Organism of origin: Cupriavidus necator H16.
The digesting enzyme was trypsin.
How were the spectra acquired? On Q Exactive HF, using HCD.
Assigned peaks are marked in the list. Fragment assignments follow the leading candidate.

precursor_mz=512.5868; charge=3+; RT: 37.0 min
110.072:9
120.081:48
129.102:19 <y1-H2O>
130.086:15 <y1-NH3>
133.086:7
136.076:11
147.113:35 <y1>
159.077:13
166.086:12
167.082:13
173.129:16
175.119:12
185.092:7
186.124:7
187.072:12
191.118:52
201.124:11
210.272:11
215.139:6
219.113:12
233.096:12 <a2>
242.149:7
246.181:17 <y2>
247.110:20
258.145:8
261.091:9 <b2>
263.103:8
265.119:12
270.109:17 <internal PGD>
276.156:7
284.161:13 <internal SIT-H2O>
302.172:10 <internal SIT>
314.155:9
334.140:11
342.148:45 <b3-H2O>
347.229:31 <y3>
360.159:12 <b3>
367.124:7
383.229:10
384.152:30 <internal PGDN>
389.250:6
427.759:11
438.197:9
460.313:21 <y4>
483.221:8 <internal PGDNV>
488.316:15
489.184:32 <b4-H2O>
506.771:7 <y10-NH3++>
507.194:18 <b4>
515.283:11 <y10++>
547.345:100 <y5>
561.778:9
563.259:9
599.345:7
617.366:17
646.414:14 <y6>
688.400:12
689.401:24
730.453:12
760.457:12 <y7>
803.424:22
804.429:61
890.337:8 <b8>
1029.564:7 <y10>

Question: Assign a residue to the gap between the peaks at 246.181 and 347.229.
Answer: The step is 101.048; threonine (T) has residue mass 101.048 and matches it.

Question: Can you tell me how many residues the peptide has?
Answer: Residue count: 14.

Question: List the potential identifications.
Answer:
#1 EMVM(ox)PGDNVSITVK | 99%

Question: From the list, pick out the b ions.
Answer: b2, b3, b4 and b8.